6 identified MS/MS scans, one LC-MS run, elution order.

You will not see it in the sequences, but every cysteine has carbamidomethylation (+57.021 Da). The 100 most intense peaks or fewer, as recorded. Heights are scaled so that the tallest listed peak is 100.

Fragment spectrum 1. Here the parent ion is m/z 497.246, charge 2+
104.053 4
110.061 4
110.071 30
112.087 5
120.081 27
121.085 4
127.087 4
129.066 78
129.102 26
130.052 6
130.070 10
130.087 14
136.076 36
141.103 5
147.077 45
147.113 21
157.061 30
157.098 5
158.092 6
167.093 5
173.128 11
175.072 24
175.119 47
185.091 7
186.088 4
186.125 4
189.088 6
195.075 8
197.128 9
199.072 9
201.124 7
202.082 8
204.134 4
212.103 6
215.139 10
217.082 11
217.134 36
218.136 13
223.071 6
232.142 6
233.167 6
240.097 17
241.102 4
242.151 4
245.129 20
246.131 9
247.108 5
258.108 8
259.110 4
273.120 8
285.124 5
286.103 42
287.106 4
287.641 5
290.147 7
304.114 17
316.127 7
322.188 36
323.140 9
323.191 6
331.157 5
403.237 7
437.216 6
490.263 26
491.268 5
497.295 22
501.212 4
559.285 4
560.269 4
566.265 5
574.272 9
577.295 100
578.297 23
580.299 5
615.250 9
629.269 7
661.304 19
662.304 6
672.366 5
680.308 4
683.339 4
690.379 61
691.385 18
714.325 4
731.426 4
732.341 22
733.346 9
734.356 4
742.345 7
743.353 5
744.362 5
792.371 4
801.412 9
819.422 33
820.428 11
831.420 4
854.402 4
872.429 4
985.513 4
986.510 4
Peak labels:
m/z 112.09: imm(R-NH3)
m/z 147.08: a2
m/z 157.06: b2-H2O
m/z 158.09: y1-NH3
m/z 175.07: b2
m/z 175.12: y1
m/z 273.12: y2-NH3
m/z 286.10: b3-H2O
m/z 287.11: b3-H2O iso1
m/z 290.15: y2
m/z 304.11: b3
m/z 490.26: y4
m/z 491.27: y4 iso1
m/z 559.29: y5-H2O
m/z 560.27: y5-NH3
m/z 577.30: y5
m/z 578.30: y5 iso1
m/z 672.37: y6-H2O
m/z 690.38: y6
m/z 691.39: y6 iso1
m/z 801.41: y7-H2O
m/z 819.42: y7
m/z 820.43: y7 iso1
Best match: SSELSSLDR (99%)
Organism: Bombyx mori

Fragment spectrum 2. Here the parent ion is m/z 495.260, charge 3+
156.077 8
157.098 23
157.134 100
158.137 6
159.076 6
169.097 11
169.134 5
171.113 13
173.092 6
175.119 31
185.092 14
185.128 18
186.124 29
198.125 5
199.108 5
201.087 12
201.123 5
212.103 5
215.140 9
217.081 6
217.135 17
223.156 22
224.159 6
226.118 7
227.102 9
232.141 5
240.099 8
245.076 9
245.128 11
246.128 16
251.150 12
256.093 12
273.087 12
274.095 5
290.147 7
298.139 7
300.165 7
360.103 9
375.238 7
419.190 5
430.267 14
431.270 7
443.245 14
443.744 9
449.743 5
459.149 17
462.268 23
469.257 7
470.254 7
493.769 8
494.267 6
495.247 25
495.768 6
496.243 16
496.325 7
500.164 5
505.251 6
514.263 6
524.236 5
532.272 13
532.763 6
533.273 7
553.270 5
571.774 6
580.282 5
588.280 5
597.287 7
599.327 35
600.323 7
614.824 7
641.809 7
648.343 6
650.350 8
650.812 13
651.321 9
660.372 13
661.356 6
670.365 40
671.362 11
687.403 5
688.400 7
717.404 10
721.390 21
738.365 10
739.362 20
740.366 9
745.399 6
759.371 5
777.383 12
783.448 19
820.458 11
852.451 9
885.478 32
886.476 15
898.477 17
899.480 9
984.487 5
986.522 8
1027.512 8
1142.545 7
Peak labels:
m/z 157.10: a2
m/z 175.12: y1
m/z 185.09: b2
m/z 290.15: y2
m/z 419.19: y3
m/z 443.25: y7^2
m/z 443.74: y7^2 iso1
m/z 514.26: y4-H2O
m/z 532.27: y4
m/z 533.27: y4 iso1
m/z 614.82: y10^2
m/z 650.35: y11^2
m/z 660.37: y5
m/z 885.48: y7
m/z 886.48: y7 iso1
m/z 986.52: y8
Best match: SPAEITPQKLEDR (90%)
Organism: Bombyx mori

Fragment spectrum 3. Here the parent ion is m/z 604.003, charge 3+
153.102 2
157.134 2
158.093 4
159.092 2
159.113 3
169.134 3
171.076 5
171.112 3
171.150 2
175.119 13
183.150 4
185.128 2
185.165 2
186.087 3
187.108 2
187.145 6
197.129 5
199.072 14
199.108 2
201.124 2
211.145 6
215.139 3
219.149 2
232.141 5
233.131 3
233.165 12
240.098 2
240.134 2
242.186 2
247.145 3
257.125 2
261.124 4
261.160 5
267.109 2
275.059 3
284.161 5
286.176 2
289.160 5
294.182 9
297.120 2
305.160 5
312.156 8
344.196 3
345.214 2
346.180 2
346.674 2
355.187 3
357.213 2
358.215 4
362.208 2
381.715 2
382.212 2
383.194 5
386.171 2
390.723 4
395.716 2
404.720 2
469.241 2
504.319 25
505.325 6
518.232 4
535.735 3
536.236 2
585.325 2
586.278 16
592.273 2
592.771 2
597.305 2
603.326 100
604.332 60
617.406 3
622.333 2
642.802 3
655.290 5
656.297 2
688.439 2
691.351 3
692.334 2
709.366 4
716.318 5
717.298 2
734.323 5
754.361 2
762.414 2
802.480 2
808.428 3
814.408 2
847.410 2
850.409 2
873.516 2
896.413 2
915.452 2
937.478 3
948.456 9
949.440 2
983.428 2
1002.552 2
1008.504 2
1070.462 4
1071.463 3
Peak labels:
m/z 211.15: b2-NH3
m/z 257.13: int. ANA
m/z 294.18: y2
m/z 346.18: b6-H2O^2
m/z 346.67: b6-NH3^2
m/z 355.19: b6^2
m/z 358.22: int. PLF
m/z 395.72: b7-H2O^2
m/z 404.72: b7^2
m/z 469.24: b8^2
m/z 504.32: y4
m/z 505.33: y4 iso1
m/z 597.31: b11^2
m/z 617.41: y5
m/z 622.33: b5
m/z 688.44: y6
m/z 691.35: b6-H2O
m/z 692.33: b6-NH3
m/z 709.37: b6
m/z 802.48: y7
m/z 808.43: b7
m/z 873.52: y8
m/z 937.48: b8
m/z 1002.55: y9
m/z 1008.50: b9
Best match: KVHEQSVEANAIPLFK (99%)
Organism: Bombyx mori

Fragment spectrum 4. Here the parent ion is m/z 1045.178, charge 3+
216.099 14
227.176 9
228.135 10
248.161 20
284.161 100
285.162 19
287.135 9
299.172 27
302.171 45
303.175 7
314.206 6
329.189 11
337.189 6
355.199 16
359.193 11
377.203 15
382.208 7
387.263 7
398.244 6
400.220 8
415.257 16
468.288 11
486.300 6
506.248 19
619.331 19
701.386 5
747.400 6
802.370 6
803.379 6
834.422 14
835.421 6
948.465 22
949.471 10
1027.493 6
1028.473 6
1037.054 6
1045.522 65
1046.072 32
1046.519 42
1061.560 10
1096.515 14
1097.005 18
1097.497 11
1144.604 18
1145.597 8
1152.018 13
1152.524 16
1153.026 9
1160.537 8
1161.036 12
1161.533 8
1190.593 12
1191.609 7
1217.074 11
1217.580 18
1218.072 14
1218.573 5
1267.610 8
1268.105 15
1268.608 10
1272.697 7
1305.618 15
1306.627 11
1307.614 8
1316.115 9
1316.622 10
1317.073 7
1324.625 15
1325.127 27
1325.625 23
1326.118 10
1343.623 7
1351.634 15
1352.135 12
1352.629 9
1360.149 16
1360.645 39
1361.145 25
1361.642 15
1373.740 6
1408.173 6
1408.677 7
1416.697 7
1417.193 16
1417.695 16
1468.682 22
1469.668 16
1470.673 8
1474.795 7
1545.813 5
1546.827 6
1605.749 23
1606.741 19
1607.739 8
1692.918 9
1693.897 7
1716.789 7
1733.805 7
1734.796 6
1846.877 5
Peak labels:
m/z 216.10: int. NT
m/z 227.18: int. IL
m/z 228.14: int. IN
m/z 248.16: y2
m/z 284.16: b3-H2O
m/z 285.16: b3-H2O iso1
m/z 287.14: int. ANT
m/z 299.17: int. LAN
m/z 302.17: b3
m/z 303.18: b3 iso1
m/z 359.19: y3-H2O
m/z 377.20: y3
m/z 387.26: a4
m/z 400.22: int. LANT
m/z 415.26: b4
m/z 468.29: b5-H2O
m/z 486.30: b5
m/z 506.25: y4
m/z 619.33: y5
m/z 701.39: b7
m/z 747.40: y6
m/z 803.38: y13^2
m/z 834.42: y7
m/z 835.42: y7 iso1
m/z 948.47: y8
m/z 949.47: y8 iso1
m/z 1028.47: b18-NH3^2
m/z 1061.56: y9
m/z 1096.52: y18^2
m/z 1152.02: y19-NH3^2
m/z 1152.52: y19-NH3^2 iso1
m/z 1153.03: y19-NH3^2 iso2
m/z 1160.54: y19^2
m/z 1161.04: y19^2 iso1
m/z 1161.53: y19^2 iso2
m/z 1190.59: y10
m/z 1217.07: y20^2
m/z 1217.58: y20^2 iso1
m/z 1218.07: y20^2 iso2
m/z 1218.57: y20^2 iso3
m/z 1267.61: y21^2
m/z 1268.11: y21^2 iso1
m/z 1268.61: y21^2 iso2
m/z 1305.62: y11
m/z 1306.63: y11 iso1
m/z 1316.12: y22-NH3^2
m/z 1316.62: y22-NH3^2 iso1
m/z 1324.63: y22^2
m/z 1325.13: y22^2 iso1
m/z 1325.63: y22^2 iso2
m/z 1326.12: y22^2 iso3
m/z 1351.63: y23-NH3^2
m/z 1352.14: y23-NH3^2 iso1
m/z 1352.63: y23-NH3^2 iso2
m/z 1360.15: y23^2
m/z 1360.65: y23^2 iso1
m/z 1361.15: y23^2 iso2
m/z 1361.64: y23^2 iso3
m/z 1408.17: y24-NH3^2
m/z 1408.68: y24-NH3^2 iso1
m/z 1416.70: y24^2
m/z 1417.19: y24^2 iso1
m/z 1417.70: y24^2 iso2
m/z 1468.68: y12
m/z 1605.75: y13
m/z 1606.74: y13 iso1
m/z 1607.74: y13 iso2
m/z 1716.79: y14-NH3
m/z 1733.81: y14
m/z 1734.80: y14 iso1
m/z 1846.88: y15
Best match: TSILANTLQSEELQHYDEINSQLEETK (99%)
Organism: Bombyx mori

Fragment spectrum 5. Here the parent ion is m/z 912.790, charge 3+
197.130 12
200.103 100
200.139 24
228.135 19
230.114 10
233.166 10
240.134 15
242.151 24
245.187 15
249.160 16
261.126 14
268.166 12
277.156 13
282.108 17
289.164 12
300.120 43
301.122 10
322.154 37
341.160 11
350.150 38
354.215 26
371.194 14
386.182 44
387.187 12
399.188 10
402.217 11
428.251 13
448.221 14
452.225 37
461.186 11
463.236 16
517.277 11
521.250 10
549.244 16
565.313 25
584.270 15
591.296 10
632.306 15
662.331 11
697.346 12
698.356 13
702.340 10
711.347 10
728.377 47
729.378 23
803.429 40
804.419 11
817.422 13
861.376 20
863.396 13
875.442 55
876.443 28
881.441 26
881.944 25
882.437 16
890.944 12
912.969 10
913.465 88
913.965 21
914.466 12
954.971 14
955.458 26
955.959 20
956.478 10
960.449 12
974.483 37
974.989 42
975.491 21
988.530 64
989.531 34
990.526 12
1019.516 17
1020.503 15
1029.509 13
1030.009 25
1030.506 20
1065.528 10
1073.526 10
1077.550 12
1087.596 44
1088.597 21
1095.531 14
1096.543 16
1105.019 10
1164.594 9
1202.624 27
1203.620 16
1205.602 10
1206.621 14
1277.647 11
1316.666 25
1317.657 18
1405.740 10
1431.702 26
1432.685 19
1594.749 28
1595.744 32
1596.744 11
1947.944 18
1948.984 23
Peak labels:
m/z 245.19: y2
m/z 428.25: b4
m/z 702.34: b12-NH3^2
m/z 881.44: b15^2
m/z 881.94: b15^2 iso1
m/z 954.97: b16^2
m/z 1095.53: b9
m/z 1096.54: b9 iso1
m/z 1316.67: y12
Best match: ALKDIEDFYHTSIVEM[Oxidation]PSDVANLI (90%)
Organism: Bombyx mori

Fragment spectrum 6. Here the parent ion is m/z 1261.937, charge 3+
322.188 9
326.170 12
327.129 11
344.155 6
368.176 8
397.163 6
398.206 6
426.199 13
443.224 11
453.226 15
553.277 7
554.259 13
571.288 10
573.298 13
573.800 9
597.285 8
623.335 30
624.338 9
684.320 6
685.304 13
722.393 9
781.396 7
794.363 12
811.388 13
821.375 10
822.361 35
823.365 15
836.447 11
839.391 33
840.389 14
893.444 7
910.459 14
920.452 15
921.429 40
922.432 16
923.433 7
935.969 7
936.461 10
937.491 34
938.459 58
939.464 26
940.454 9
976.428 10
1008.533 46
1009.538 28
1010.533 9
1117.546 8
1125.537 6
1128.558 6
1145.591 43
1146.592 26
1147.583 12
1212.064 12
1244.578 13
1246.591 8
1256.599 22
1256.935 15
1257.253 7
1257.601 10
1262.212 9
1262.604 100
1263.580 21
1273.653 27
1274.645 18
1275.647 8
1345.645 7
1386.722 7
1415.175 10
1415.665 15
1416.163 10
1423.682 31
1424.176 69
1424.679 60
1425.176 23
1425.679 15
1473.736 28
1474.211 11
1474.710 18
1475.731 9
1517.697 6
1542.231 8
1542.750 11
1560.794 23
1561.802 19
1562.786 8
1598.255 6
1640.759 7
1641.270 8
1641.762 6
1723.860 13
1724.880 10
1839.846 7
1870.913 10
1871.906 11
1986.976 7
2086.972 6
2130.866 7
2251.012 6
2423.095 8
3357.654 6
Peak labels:
m/z 322.19: y2
m/z 326.17: int. PVE
m/z 327.13: b3-NH3
m/z 344.16: b3
m/z 368.18: int. MHV
m/z 397.16: int. QMH
m/z 426.20: b4-NH3
m/z 443.22: b4
m/z 453.23: y3
m/z 553.28: b5-H2O
m/z 554.26: b5-NH3
m/z 571.29: b5
m/z 573.30: y10^2
m/z 573.80: y10^2 iso1
m/z 597.29: int. PVEVGD
m/z 623.34: y5
m/z 624.34: y5 iso1
m/z 684.32: b6-H2O
m/z 685.30: b6-NH3
m/z 722.39: y6
m/z 811.39: a7
m/z 821.38: b7-H2O
m/z 822.36: b7-NH3
m/z 823.37: b7-NH3 iso1
m/z 836.45: y7
m/z 839.39: b7
m/z 840.39: b7 iso1
m/z 910.46: a8
m/z 920.45: b8-H2O
m/z 921.43: b8-NH3
m/z 922.43: b8-NH3 iso1
m/z 923.43: b8-NH3 iso2
m/z 935.97: y16^2
m/z 937.49: y8
m/z 938.46: b8
m/z 939.46: b8 iso1
m/z 1008.53: y9
m/z 1009.54: y9 iso1
m/z 1010.53: y9 iso2
m/z 1117.55: b10-NH3
m/z 1125.54: y19^2
m/z 1128.56: y10-NH3
m/z 1145.59: y10
m/z 1146.59: y10 iso1
m/z 1246.59: b11-NH3
m/z 1256.60: y11-NH3
m/z 1257.60: y11-NH3 iso1
m/z 1273.65: y11
m/z 1345.65: b12-NH3
m/z 1386.72: y12
m/z 1415.18: b25-H2O^2
m/z 1415.67: b25-H2O^2 iso1
m/z 1416.16: b25-H2O^2 iso2
m/z 1423.68: y25^2
m/z 1424.18: b25^2
m/z 1424.68: b25^2 iso1
m/z 1425.18: b25^2 iso2
m/z 1425.68: b25^2 iso3
m/z 1517.70: b14-NH3
m/z 1560.79: y14
m/z 1561.80: y14 iso1
m/z 1598.26: y28-H2O^2
m/z 1723.86: y15
m/z 1870.91: y16
m/z 1871.91: y16 iso1
m/z 2086.97: y18
Best match: QTNVQMHVPVEVGDYTDFYSSLQHATNVGIMFR (99%)
Organism: Bombyx mori

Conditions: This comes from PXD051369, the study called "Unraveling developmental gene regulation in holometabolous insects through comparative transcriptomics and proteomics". The sample derives from Bombyx mori. Recorded for this sample: material: whole animal; time: egg, freshly laid (white); stage: egg. Proteolysis: trypsin. How were the spectra acquired? On Orbitrap Exploris 480, using HCD.